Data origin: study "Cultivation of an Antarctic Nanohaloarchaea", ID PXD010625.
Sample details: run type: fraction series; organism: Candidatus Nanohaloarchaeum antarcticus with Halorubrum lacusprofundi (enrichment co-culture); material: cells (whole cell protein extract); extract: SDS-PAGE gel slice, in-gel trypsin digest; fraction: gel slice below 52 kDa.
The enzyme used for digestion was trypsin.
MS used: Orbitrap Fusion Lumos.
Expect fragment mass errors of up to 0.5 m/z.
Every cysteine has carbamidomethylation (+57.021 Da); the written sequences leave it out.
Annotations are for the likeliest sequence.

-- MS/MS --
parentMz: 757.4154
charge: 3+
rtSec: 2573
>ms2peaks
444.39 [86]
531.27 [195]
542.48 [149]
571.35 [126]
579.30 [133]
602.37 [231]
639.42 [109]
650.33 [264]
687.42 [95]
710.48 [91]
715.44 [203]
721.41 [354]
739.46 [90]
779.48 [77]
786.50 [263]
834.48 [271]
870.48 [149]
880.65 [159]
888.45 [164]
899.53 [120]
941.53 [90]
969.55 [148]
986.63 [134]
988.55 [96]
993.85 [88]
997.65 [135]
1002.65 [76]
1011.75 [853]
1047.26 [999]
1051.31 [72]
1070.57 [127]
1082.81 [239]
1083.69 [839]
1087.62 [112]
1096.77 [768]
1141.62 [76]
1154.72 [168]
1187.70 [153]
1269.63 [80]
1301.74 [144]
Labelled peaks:
- y5, 531.27
- y6, 602.37
- y7, 715.44
- y8, 786.50
- y9, 899.53
- y10, 986.63
- y11, 1083.69
- y11²⁺, 542.48
- y12, 1154.72
- y13, 1301.74
- b7, 639.42
- b8, 710.48
- b9, 870.48
- b10, 969.55
- b12, 1187.70
- a10, 941.53
Possible sequences:
#1 LAQGVAVACVFAPSLALAGDLAR - very strong
Formula: C101H168N28O29S | Monoisotopic mass: 2269.2253 Da | Precursor error: -0.4 ppm | Share of listed intensity explained: 37% | Precursor neutral mass: 2269.224 Da